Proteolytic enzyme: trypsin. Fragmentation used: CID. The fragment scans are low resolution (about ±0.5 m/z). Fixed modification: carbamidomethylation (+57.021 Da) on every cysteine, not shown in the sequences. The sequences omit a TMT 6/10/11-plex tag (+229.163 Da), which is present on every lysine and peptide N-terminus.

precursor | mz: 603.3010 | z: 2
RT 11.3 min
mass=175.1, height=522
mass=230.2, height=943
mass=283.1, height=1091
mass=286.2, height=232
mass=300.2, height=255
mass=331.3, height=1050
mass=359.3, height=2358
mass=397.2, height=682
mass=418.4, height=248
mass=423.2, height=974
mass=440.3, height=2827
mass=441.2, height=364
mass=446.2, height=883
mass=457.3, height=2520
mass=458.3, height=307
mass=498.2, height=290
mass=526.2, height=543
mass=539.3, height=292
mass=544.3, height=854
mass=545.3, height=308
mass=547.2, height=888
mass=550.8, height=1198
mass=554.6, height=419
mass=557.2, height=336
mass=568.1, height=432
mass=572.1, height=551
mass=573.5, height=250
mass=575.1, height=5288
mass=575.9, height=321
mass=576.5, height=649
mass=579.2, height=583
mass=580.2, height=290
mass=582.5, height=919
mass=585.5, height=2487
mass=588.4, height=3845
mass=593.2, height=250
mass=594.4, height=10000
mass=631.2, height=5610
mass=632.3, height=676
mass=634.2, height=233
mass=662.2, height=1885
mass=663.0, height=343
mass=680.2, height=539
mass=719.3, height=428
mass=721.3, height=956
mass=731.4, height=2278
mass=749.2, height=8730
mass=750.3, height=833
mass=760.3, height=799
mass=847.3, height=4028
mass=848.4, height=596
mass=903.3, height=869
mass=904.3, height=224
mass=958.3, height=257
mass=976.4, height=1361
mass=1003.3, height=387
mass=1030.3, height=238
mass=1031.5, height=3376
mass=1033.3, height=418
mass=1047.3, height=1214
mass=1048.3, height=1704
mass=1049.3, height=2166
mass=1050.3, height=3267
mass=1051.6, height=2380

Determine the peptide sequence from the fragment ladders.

The precursor ion at m/z 603.3010 carries charge 2+, so its neutral mass is 1204.587 Da.

y-ion series, C-terminus onward, starting at 19.018 (water plus a proton):
y1 175.1: +156.1 = R
y ion 457.3: +282.2 = an unassigned stretch
y ion 544.3: +87.0 = S
y ion 631.2: +86.9 = S
y ion 760.3: +129.1 = E
y ion 847.3: +87.0 = S
Difference between MH+ and the last y ion: 358.3 = E with the terminal +229.16

b-ion series, N-terminus onward, starting at 1.007 (a proton):
b1 359.3: +358.3 = E with the terminal +229.16
b2 446.2: +86.9 = S
b3 575.1: +128.9 = E
b4 662.2: +87.1 = S
b5 749.2: +87.0 = S
b7 903.3: +154.1 = a gap (could be G + P, in either order)
b8 1031.5: +128.2 = Q
From the final b ion to the whole peptide (MH+ minus water): 156.1 = R

From these steps alone: ESESS[154.1 Da]QR.

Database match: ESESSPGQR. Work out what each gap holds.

154.1: PG, 154.074 by calculation
Peptide mass: 1204.589 Da (calculated).

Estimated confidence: 99%
Assignments:
* 175.1 = y1
* 286.2 = y2-NH3
* 331.3 = a1
* 359.3 = b1
* 418.4 = a2
* 446.2 = b2
* 457.3 = y4
* 458.3 = y4 M+1
* 526.2 = y5-H2O
* 544.3 = y5
* 545.3 = y5 M+1
* 547.2 = a3
* 557.2 = b3-H2O
* 575.1 = b3
* 594.4 = parent-H2O^2+
* 631.2 = y6
* 632.3 = y6 M+1
* 634.2 = a4
* 662.2 = b4
* 663.0 = b4 M+1
* 721.3 = a5
* 731.4 = b5-H2O
* 749.2 = b5
* 750.3 = b5 M+1
* 760.3 = y7
* 847.3 = y8
* 848.4 = y8 M+1
* 903.3 = b7
* 904.3 = b7 M+1
* 1031.5 = b8